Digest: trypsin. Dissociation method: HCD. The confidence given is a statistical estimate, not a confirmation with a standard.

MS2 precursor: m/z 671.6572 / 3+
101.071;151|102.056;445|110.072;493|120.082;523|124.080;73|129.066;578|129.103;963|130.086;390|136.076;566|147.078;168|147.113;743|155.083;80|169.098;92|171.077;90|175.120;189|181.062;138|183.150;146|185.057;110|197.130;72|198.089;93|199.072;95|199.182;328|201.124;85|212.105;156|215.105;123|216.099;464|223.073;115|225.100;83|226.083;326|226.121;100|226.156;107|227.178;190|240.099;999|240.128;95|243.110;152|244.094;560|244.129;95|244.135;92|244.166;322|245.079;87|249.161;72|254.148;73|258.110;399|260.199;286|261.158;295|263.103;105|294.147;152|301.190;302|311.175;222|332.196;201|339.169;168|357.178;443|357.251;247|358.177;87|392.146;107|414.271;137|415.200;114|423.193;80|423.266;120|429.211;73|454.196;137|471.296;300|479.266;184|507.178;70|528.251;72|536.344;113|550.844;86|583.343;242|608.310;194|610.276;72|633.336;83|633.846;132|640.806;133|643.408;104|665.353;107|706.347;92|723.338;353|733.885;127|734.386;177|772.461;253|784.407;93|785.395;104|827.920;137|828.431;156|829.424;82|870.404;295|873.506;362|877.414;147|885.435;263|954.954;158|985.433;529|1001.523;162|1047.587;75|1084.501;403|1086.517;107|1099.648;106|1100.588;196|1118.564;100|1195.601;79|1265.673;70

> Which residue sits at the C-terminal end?
The residue is lysine (K).

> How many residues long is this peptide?
Residue count: 17.

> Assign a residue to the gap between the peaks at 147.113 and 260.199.
That is a gap of 113.086, so it matches leucine or isoleucine (L/I) (residue mass 113.084).

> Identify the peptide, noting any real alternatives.
* NEDSTSNSEDRIELYLK, 99%

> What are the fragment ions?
[(129.103, "y1-H2O"), (147.113, "y1"), (136.076, "Y immonium"), (244.094, "b2"), (216.099, "a2"), (102.056, "E immonium"), (130.086, "y1-NH3"), (226.083, "b2-H2O"), (260.199, "y2"), (885.435, "y15 2+"), (734.386, "y12 2+ M+1"), (827.920, "y14 2+"), (733.885, "y12 2+"), (423.266, "y3"), (536.344, "y4"), (784.407, "y13 2+"), (633.336, "y10 2+"), (1265.673, "y10")]
Likely also present: EQVDFDEFANK (2+), giving b2 258.110, y2 261.158, y3 332.196, b3 357.178, y4 479.266, y5 608.310, y6 723.338, y7 870.404, y8 985.433, y9 1084.501